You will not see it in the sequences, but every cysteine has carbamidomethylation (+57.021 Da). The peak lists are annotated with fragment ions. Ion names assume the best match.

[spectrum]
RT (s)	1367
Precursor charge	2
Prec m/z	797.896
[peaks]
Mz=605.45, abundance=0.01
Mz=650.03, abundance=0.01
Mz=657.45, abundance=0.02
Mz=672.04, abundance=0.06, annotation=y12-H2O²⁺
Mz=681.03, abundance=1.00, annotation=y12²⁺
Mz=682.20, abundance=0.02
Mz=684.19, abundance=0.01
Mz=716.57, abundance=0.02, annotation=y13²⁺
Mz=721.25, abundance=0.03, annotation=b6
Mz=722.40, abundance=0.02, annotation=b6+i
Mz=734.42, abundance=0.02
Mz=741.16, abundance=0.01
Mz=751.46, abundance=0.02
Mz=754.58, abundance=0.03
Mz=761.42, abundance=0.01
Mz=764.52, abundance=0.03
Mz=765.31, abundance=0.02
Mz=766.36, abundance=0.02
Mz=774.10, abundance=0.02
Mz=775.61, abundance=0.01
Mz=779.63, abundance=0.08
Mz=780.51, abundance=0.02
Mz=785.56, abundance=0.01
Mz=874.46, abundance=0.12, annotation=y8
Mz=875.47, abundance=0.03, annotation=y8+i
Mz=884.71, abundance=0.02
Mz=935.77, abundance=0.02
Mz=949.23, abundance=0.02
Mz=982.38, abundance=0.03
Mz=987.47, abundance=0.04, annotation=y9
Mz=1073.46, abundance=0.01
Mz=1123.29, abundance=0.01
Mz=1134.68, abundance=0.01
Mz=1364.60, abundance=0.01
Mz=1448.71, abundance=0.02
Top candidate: YAPEM(ox)LPTATQTQK (confidence 99%)
Elemental formula: C69H111N17O24S
Calculated monoisotopic mass: 1593.7709 Da
Protein: DM10 domain-containing protein (Tb11.47.0006, Q387A9)
Protein's organism: Trypanosoma brucei
Precursor neutral mass: 1593.777 Da

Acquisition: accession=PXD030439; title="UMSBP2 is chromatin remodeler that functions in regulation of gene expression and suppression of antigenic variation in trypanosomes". The biological material was derived from Trypanosoma brucei. Proteolysis was carried out with trypsin. Instrument = LTQ Orbitrap; fragmentation = CID. MS2 resolution: low (0.5 m/z tolerance).